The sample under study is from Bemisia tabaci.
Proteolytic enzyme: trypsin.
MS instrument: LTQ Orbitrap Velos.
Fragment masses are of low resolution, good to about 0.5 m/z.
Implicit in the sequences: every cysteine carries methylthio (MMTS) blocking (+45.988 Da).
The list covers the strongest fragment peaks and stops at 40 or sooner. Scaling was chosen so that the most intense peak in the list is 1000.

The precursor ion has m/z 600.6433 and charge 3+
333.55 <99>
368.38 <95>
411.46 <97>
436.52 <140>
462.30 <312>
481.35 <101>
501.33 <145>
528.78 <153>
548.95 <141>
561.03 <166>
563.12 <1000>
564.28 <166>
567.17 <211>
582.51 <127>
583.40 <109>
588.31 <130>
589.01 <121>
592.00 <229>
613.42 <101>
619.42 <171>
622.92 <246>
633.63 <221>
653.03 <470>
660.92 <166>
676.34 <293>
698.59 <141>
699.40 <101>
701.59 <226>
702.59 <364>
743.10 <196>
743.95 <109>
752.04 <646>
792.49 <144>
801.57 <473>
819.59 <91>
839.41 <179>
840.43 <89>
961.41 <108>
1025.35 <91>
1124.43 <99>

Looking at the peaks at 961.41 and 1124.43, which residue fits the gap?
The spacing comes out at 163.02. That corresponds to tyrosine (Y), residue mass 163.06.

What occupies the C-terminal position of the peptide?
Arginine (R)

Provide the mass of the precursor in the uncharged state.
Result 1798.908 Da; calc: (m/z − 1.00728) × 3.

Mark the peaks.
  462.30 y4+
  481.35 b9++
  563.12 y5+
  564.28 y5+ iso1
  567.17 y15+++
  619.42 b11++
  660.92 b12-H2O++
  676.34 y6+
  701.59 y12++
  752.04 y13++
  792.49 y14-H2O++
  801.57 y14++
  839.41 y7+
  840.43 y7+ iso1
  961.41 b9+
  1124.43 b10+

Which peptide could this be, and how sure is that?
1. TPVTTDKFAYLTETGR	99%

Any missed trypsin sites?
No cut occurred after K7, so the count is 1.